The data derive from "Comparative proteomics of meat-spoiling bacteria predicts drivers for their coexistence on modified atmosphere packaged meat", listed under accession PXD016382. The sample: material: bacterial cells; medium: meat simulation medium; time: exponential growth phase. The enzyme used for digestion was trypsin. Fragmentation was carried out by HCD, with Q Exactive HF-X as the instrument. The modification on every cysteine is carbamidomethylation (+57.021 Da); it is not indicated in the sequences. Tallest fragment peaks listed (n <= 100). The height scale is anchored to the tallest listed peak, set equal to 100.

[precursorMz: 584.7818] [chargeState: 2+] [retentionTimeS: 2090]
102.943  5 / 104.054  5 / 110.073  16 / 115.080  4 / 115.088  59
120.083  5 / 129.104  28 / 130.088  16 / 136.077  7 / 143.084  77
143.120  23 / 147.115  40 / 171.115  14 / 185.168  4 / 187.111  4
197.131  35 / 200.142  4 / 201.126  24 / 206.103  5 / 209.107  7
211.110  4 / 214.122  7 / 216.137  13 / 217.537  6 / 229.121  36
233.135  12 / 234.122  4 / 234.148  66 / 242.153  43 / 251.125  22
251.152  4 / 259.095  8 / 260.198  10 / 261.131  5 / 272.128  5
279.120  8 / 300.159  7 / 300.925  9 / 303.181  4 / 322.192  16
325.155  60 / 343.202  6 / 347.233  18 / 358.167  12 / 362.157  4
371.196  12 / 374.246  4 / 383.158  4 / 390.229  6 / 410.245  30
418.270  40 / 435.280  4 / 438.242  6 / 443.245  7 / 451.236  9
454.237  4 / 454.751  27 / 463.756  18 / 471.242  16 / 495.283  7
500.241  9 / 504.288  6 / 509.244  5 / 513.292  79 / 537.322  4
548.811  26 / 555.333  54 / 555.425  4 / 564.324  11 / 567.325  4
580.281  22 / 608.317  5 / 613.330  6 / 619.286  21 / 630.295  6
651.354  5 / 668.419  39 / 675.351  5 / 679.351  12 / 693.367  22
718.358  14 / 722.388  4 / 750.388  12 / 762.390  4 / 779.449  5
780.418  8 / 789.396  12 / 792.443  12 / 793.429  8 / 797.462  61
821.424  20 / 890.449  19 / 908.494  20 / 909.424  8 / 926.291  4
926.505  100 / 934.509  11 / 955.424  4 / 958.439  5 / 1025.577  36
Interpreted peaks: y5 at 619.286 | y6 +V at 718.358 | y7 +A at 789.396 | y8 +T at 890.449 | b2 +MF at 279.120 | b3-H2O at 362.157 | a2 at 251.125 | imm. M at 104.054 | imm. F at 120.083
Interpretation: MFTAVSENNR
Estimated confidence: 0.90
Modified residues: none
Formula: C48H77N15O17S
Error: +12.6 ppm
Bonds covered: 4 of 9
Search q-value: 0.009
Measured neutral mass: 1167.549 Da
Order taken from the database: M1-F2, S6-R10
Looks chimeric with: AAVEELHAISK/2 at m/z 584.33, with b2 at 143.084 | y1 at 147.115 | y2 at 234.148 | b3 at 242.153 | y3 at 347.233 | b4 at 371.196 | y4 at 418.270 | b5 at 500.241 | y5 at 555.333 | b6 at 613.330 | y6 at 668.419 | b7 at 750.388 | y7 at 797.462 | b8 at 821.424 | y8 at 926.505 | b9 at 934.509 | y9 at 1025.577